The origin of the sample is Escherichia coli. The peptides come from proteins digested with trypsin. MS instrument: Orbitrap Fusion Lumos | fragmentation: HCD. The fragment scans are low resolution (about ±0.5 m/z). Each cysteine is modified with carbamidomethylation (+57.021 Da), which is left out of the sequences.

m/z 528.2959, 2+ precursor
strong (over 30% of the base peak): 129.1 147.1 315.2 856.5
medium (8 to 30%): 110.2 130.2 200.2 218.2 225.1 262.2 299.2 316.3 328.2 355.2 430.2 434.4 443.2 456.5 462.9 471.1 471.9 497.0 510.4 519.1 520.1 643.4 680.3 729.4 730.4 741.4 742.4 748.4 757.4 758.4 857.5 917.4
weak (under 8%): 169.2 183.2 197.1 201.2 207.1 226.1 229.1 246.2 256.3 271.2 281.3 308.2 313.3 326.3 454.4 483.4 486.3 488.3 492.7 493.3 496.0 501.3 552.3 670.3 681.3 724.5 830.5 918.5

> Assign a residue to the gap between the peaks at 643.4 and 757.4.
The residue matching the gap of 114.0 is asparagine (N), residue mass 114.0.

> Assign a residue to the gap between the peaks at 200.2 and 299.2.
The gap is 99.0, which matches valine (V), residue mass 99.1.

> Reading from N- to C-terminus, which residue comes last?
That is lysine (K).

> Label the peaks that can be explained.
147.1 = y1 +K; 218.2 = y2 +A; 315.2 = y3 +P; 430.2 = y4 +D; 643.4 = y6 +NV; 757.4 = y7 +N; 856.5 = y8 +V; 200.2 = b2 +AK; 299.2 = b3 +V; 741.4 = b7; 129.1 = y1-H2O; 183.2 = b2-NH3; 281.3 = b3-H2O; 724.5 = b7-NH3; 271.2 = a3; 742.4 = b7 isotope; 758.4 = y7 isotope; 857.5 = y8 isotope

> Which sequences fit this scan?
AKVNNVDPAK
Match confidence: confident

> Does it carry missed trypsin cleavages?
1, namely after K2.

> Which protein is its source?
Phosphate acetyltransferase (pta, P0A9M8), residues 199 to 208.